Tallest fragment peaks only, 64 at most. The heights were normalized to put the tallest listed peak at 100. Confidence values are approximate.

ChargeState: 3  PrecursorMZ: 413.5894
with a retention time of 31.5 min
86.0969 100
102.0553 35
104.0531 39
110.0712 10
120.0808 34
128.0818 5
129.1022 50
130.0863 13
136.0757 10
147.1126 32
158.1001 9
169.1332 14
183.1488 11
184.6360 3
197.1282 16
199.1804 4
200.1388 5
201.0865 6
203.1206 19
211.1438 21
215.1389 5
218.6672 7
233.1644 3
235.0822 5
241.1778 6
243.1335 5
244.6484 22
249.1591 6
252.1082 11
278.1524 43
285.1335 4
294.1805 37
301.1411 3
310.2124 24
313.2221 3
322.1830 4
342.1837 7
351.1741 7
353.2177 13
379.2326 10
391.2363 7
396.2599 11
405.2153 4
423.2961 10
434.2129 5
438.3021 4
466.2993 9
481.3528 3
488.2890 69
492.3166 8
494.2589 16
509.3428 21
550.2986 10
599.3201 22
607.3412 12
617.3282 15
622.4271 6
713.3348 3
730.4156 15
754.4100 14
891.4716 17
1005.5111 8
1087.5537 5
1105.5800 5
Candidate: AKPVLLEPIMK
Certainty: firm, 99%
Modified residues: none
Elemental formula: C58H103N13O14S
Matched intensity: 66%
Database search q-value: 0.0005
Measured neutral mass: 1237.746 Da
Assignments: 147.1126 -> y1+, 278.1524 -> y2+, 391.2363 -> y3+, 488.2890 -> y4+, 244.6484 -> y4++, 617.3282 -> y5+, 730.4156 -> y6+, 200.1388 -> b2+, 396.2599 -> b4+, 509.3428 -> b5+, 622.4271 -> b6+, 129.1022 -> y1-H2O+, 130.0863 -> y1-NH3+, 599.3201 -> y5-H2O+, 379.2326 -> b4-NH3+, 492.3166 -> b5-NH3+, 169.1332 -> int(PV-CO), 183.1488 -> int(PI-CO), 197.1282 -> int(PV), 211.1438 -> int(PI), 215.1389 -> int(LE-CO), 243.1335 -> int(LE), 310.2124 -> int(PVL), 342.1837 -> int(PIM), 423.2961 -> int(PVLL), 86.0969 -> immonium L/I, 102.0553 -> immonium E, 104.0531 -> immonium M

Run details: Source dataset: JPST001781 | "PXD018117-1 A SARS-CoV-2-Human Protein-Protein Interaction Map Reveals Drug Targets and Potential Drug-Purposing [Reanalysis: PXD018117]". The digesting enzyme was trypsin. The mass spectrometer used for acquisition was Q Exactive Plus.